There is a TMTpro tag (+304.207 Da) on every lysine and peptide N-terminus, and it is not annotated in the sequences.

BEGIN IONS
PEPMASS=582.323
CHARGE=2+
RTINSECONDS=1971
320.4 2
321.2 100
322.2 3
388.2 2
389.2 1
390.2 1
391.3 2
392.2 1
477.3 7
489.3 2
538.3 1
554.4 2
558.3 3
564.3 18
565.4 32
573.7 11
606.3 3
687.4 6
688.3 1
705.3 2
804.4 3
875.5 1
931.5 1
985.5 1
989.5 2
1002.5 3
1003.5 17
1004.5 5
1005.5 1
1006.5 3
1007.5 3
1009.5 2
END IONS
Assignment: GDEVVANR (prob. 90%)
Mods: only the fixed ones | Intensity explained: 8% | Cleavages seen: 5 of 7 | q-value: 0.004 | Species: Drosophila melanogaster | Order not shown by the fragments: G1-D2, A6-N7
Peak identities: {"477.3": "b2", "558.3": "y5", "606.3": "b3", "705.3": "b4", "804.4": "b5", "989.5": "b7"}

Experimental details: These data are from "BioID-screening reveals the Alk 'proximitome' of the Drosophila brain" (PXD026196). Source organism: Drosophila melanogaster. For digestion, trypsin was used. MS2 spectra: CID, acquired on Orbitrap Fusion Lumos. Fragments were measured at unit resolution, so match them within 0.5 m/z.